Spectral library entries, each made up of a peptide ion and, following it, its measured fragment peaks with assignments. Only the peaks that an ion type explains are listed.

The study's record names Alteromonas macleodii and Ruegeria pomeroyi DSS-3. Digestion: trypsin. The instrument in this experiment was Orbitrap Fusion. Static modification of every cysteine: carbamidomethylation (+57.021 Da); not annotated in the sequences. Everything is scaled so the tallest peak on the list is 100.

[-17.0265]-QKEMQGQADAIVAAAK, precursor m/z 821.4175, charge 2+
- mz=200.139 int=53 [y2-H2O]
- mz=201.124 int=22 [y2-NH3]
- mz=218.150 int=75 [y2]
- mz=222.123 int=25 [b2-H2O]
- mz=240.134 int=58 [b2]
- mz=242.150 int=13 [VAA internal]
- mz=258.109 int=19 [ADA internal]
- mz=289.187 int=57 [y3]
- mz=300.155 int=73 [DAI internal]
- mz=351.167 int=99 [b3-H2O]
- mz=360.224 int=93 [y4]
- mz=369.177 int=79 [b3]
- mz=371.192 int=18 [ADAI internal]
- mz=389.186 int=13 [KEM internal]
- mz=459.292 int=58 [y5]
- mz=500.215 int=51 [b4]
- mz=517.243 int=21 [KEMQ internal]
- mz=611.252 int=13 [b5-NH3]
- mz=628.273 int=22 [b5]
- mz=643.414 int=28 [y7]
- mz=758.445 int=26 [y8]
- mz=829.477 int=46 [y9]
- mz=999.422 int=22 [b9]
- mz=1014.557 int=100 [y11]
- mz=1070.455 int=31 [b10]
- mz=1125.583 int=21 [y12-NH3]
- mz=1142.618 int=27 [y12]
- mz=1166.516 int=20 [b11-NH3]
- mz=1183.539 int=45 [b11]
Confidence: 99%

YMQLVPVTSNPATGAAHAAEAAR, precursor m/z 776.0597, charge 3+
- mz=175.119 int=27 [y1]
- mz=267.116 int=22 [a2]
- mz=280.165 int=6 [PVT-H2O internal]
- mz=295.111 int=14 [b2]
- mz=298.176 int=19 [PVT internal]
- mz=317.192 int=11 [y3]
- mz=341.218 int=14 [QLV internal]
- mz=373.190 int=13 [MQL internal]
- mz=423.169 int=69 [b3]
- mz=499.251 int=15 [PVTSN internal]
- mz=508.258 int=8 [a4]
- mz=517.274 int=10 [y5]
- mz=536.253 int=28 [b4]
- mz=588.307 int=15 [y6]
- mz=597.304 int=29 [y13++]
- mz=607.330 int=7 [a5]
- mz=635.325 int=7 [b5]
- mz=725.368 int=14 [y7]
- mz=748.365 int=14 [y16++]
- mz=837.916 int=11 [y18-NH3++]
- mz=846.425 int=59 [y18++]
- mz=867.439 int=8 [y9]
- mz=895.951 int=7 [y19++]
- mz=896.455 int=9 [y19++ 13C]
- mz=924.462 int=31 [y10]
- mz=1025.506 int=30 [y11]
- mz=1096.549 int=13 [y12]
- mz=1193.600 int=100 [y13]
- mz=1307.639 int=14 [y14]
- mz=1394.677 int=11 [y15]
- mz=1495.719 int=11 [y16]
Confidence: 99%

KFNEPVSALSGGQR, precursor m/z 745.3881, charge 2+
- mz=158.094 int=2 [y1-NH3]
- mz=169.133 int=4 [PV-CO internal]
- mz=175.119 int=11 [y1]
- mz=197.129 int=3 [PV internal]
- mz=216.098 int=2 [NE-CO internal]
- mz=226.083 int=3 [NE-H2O internal]
- mz=244.092 int=8 [NE internal]
- mz=248.178 int=2 [a2]
- mz=258.161 int=5 [b2-H2O]
- mz=259.145 int=2 [b2-NH3]
- mz=262.119 int=6 [FN internal]
- mz=276.170 int=7 [b2]
- mz=284.161 int=2 [PVS internal]
- mz=341.147 int=2 [NEP internal]
- mz=372.202 int=5 [b3-H2O]
- mz=373.186 int=7 [b3-NH3]
- mz=390.215 int=3 [b3]
- mz=391.160 int=6 [FNE internal]
- mz=417.221 int=5 [y4]
- mz=486.269 int=3 [y10++]
- mz=491.261 int=7 [a4]
- mz=501.246 int=4 [b4-H2O]
- mz=502.231 int=7 [b4-NH3]
- mz=504.253 int=9 [y5]
- mz=519.256 int=9 [b4]
- mz=616.315 int=2 [b5]
- mz=617.339 int=7 [y6]
- mz=687.385 int=1 [a6]
- mz=688.373 int=8 [y7]
- mz=715.377 int=2 [b6]
- mz=736.389 int=3 [precursor-H2O++]
- mz=736.881 int=6 [precursor-NH3++]
- mz=775.404 int=22 [y8]
- mz=802.413 int=2 [b7]
- mz=874.467 int=11 [y9]
- mz=953.520 int=4 [y10-H2O]
- mz=954.502 int=5 [y10-NH3]
- mz=971.526 int=100 [y10]
- mz=1082.562 int=4 [y11-H2O]
- mz=1083.549 int=2 [y11-NH3]
- mz=1100.567 int=14 [y11]
- mz=1197.594 int=3 [y12-NH3]
- mz=1214.610 int=29 [y12]
- mz=1361.679 int=17 [y13]
Confidence: 99%

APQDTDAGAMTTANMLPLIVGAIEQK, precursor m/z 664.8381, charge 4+
- mz=157.097 int=7 [VG internal]
- mz=157.133 int=4 [AI-CO internal]
- mz=173.091 int=7 [TA internal]
- mz=183.149 int=30 [LP-CO internal]
- mz=185.092 int=10 [TT-H2O internal]
- mz=185.128 int=6 [AI internal]
- mz=185.164 int=8 [IV-CO internal]
- mz=186.087 int=17 [AN internal]
- mz=203.103 int=3 [TT internal]
- mz=211.144 int=46 [LP internal]
- mz=213.159 int=3 [IV internal]
- mz=215.139 int=3 [IE-CO internal]
- mz=218.095 int=4 [NM-CO internal]
- mz=226.118 int=12 [PQ internal]
- mz=228.134 int=4 [VGA internal]
- mz=242.150 int=10 [GAI internal]
- mz=243.133 int=7 [IE internal]
- mz=246.090 int=10 [NM internal]
- mz=257.160 int=10 [y2-H2O]
- mz=258.108 int=6 [EQ internal]
- mz=258.145 int=21 [y2-NH3]
- mz=275.171 int=20 [y2]
- mz=287.135 int=18 [TAN internal]
- mz=317.127 int=13 [ANM internal]
- mz=324.227 int=20 [LPL internal]
- mz=341.145 int=13 [PQD internal]
- mz=341.217 int=3 [IVGA internal]
- mz=359.174 int=7 [NML internal]
- mz=371.191 int=11 [IEQ internal]
- mz=372.716 int=3 [y7++]
- mz=386.204 int=23 [y3-H2O]
- mz=388.181 int=7 [TTAN internal]
- mz=404.212 int=13 [y3]
- mz=412.183 int=8 [b4]
- mz=418.174 int=3 [TANM internal]
- mz=423.294 int=7 [PLIV internal]
- mz=442.194 int=9 [PQDT internal]
- mz=513.235 int=3 [b5]
- mz=517.299 int=17 [y4]
- mz=534.329 int=6 [y10++]
- mz=551.351 int=8 [PLIVGA internal]
- mz=557.217 int=12 [PQDTD internal]
- mz=588.336 int=15 [y5]
- mz=610.242 int=4 [b6-H2O]
- mz=645.356 int=100 [y6]
- mz=699.297 int=10 [b7]
- mz=738.304 int=4 [b8-H2O]
- mz=744.424 int=65 [y7]
- mz=756.312 int=24 [b8]
- mz=799.362 int=3 [a9]
- mz=809.335 int=10 [b9-H2O]
- mz=827.353 int=50 [b9]
- mz=857.510 int=23 [y8]
- mz=958.392 int=15 [b10]
- mz=970.586 int=4 [y9]
- mz=1041.434 int=7 [b11-H2O]
- mz=1059.443 int=3 [b11]
- mz=1067.644 int=62 [y10]
- mz=1180.734 int=8 [y11]
Confidence: 98%